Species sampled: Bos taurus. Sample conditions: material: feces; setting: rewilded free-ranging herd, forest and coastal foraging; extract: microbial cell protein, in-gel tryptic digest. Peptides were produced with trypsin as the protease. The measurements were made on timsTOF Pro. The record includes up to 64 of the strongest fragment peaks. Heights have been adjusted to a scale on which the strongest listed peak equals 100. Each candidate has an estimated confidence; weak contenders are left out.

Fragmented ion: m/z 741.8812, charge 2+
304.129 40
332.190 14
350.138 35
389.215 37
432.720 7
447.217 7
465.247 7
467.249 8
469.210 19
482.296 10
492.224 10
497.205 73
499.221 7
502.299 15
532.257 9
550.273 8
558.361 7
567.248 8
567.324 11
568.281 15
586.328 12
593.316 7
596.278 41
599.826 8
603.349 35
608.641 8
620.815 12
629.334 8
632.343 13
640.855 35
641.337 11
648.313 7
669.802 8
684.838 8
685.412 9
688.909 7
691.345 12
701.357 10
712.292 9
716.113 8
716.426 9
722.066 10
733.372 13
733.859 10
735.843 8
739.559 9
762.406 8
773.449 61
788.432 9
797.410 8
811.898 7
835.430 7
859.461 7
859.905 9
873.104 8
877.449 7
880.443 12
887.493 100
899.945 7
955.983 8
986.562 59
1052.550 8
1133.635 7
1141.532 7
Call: (+27.99)-SSFFVNGLTLGGQK
ID confidence: very weak
Other contenders: SS(+27.99)FFVNGLTLGGQK, very weak; S(+27.99)SFFVNGLTLGGQK, very weak
The peaks do not settle the modification site.
Neutral mass: 1481.748 Da
Matched peaks (top candidate):
- y3, 332.190
- b3, 350.138
- y4, 389.215
- a4, 469.210
- b4, 497.205
- y5, 502.299
- y11²⁺, 567.324
- a5, 568.281
- y6-NH3, 586.328
- b5, 596.278
- y6, 603.349
- y12-NH3²⁺, 632.343
- y12²⁺, 640.855
- y7, 716.426
- prec-NH3²⁺, 733.372
- y8, 773.449
- y9, 887.493
- y10, 986.562
- y11, 1133.635